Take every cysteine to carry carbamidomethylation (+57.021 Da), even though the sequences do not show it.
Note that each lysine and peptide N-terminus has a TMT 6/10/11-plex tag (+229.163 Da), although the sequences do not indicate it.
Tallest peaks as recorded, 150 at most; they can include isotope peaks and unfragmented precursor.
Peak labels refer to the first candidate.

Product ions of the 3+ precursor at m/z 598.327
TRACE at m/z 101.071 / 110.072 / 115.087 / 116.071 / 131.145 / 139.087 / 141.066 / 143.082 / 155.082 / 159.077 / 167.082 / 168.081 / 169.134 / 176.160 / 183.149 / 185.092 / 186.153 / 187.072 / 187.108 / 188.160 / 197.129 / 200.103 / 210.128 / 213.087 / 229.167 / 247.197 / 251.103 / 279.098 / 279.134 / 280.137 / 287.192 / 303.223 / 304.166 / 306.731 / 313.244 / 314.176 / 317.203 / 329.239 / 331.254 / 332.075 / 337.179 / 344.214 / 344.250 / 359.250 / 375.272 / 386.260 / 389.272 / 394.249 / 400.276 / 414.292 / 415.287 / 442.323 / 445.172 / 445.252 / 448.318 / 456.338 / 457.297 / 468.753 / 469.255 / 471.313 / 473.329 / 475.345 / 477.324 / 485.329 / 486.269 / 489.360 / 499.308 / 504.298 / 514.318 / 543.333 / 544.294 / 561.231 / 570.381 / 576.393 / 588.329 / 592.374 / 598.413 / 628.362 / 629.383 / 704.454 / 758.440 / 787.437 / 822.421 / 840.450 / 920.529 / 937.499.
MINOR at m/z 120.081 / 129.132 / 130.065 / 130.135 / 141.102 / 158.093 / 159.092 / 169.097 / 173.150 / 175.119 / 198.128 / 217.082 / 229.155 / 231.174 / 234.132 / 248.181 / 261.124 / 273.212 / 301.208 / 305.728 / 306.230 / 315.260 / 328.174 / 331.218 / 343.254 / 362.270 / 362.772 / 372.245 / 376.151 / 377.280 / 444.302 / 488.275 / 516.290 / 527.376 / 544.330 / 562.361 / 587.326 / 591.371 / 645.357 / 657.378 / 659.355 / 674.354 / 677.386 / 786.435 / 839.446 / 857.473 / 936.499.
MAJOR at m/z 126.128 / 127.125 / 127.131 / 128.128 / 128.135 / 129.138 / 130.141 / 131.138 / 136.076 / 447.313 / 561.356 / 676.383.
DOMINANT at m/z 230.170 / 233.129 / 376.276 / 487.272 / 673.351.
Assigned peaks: 376.276 y1, 447.313 y2, 561.356 y3, 676.383 y4, 839.446 y5, 936.499 y6, 468.753 y6 2+, 301.208 b1, 372.245 b2, 487.272 b3, 673.351 b4, 786.435 b5, 857.473 b6, 359.250 y1-NH3, 544.330 y3-NH3, 659.355 y4-NH3, 822.421 y5-NH3, 273.212 a1, 344.250 a2, 645.357 a4, 758.440 a5, 141.102 internal AP-CO, 159.077 internal AD-CO, 169.097 internal AP, 187.072 internal AD, 233.129 internal PY-CO, 251.103 internal YD-CO, 261.124 internal PY, 279.098 internal YD, 376.151 internal PYD, 561.231 internal PYDNA, 136.076 imm. Y, 159.092 imm. W, 230.170 whole tag, 126.128 tag reporter, 127.125 tag reporter, 127.131 tag reporter, 128.128 tag reporter, 128.135 tag reporter, 129.132 tag reporter, 129.138 tag reporter, 130.135 tag reporter, 130.141 tag reporter, 131.138 tag reporter, 131.145 tag reporter, 231.174 whole tag M+1, 234.132 internal PY-CO M+1, 377.280 y1 M+1, 448.318 y2 M+1, 469.255 y6 2+ M+1, 488.275 b3 M+1, 562.361 y3 M+1, 674.354 b4 M+1, 677.386 y4 M+1, 787.437 b5 M+1, 840.450 y5 M+1, 937.499 y6 M+1
Best match: AADWLAPYDNAK - 0.99
PTMs: only the fixed ones
Elemental formula: C77[13C]8H127N17[15N]2O23
Intensity explained: 72%
Order not fixed by the main ion series: none
Probably mixed in: TIFLTDADVAAAQAR (3+, m/z 598.00): 175.119 y1, 444.302 b2, 445.252 y4, 516.290 y5, 587.326 y6, 591.371 b3, 704.454 b4, 920.529 b6

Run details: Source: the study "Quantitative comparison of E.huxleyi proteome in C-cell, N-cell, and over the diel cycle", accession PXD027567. Organism(s): Emiliania huxleyi. Protease: trypsin. Fragmentation: HCD; instrument: Q Exactive HF.